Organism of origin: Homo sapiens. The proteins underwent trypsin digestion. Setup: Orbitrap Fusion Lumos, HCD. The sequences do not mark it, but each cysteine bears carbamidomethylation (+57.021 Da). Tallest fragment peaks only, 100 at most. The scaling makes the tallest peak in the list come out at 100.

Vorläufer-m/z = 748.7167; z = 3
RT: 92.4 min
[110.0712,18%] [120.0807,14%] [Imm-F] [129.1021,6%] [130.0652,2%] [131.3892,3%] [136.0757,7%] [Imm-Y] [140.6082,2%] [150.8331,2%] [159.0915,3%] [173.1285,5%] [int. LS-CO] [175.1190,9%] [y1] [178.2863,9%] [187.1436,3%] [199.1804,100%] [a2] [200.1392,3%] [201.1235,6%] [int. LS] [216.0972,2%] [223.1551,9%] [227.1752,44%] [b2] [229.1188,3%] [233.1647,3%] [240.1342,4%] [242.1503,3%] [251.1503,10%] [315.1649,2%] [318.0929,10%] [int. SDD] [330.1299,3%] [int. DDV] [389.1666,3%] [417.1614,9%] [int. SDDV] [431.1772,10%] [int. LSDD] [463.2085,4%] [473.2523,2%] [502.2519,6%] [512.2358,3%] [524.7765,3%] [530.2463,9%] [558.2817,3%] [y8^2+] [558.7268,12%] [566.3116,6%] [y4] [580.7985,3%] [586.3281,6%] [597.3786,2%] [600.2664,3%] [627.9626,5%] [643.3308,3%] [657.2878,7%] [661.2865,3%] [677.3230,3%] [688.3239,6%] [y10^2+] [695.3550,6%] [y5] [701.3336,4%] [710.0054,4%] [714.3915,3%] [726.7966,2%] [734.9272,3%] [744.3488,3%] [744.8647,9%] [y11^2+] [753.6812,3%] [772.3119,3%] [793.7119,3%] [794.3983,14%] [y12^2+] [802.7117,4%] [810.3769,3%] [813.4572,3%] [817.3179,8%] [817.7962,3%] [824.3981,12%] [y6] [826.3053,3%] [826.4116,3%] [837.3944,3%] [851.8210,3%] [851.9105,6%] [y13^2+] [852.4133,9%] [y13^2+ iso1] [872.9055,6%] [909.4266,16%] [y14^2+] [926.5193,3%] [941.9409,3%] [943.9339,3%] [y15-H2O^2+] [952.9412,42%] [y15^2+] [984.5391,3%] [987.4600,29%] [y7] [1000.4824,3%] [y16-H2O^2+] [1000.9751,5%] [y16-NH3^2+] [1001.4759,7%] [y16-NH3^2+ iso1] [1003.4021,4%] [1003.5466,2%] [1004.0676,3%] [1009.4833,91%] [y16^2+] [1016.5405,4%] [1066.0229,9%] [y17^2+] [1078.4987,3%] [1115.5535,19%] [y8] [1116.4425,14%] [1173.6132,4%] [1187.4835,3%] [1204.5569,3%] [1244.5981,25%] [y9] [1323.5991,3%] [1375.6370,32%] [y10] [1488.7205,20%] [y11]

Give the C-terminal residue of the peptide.
It is arginine (R).

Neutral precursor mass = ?
Computed: 2243.128 Da. Method: (m/z − 1.00728) × 3.

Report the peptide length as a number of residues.
Number of residues: 18.

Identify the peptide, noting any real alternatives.
LILSDDVLMEKYEEFMLR
ID confidence: 99%
Could also be: none

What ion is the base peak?
The signal at m/z 199.1804 corresponds to a2, namely the first 2 residues (LI), charge 1+, minus CO.

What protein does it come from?
E3 ubiquitin-protein ligase RNF19A (RNF19A, Q9NV58), residues 190 to 207.

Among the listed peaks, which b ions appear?
b2.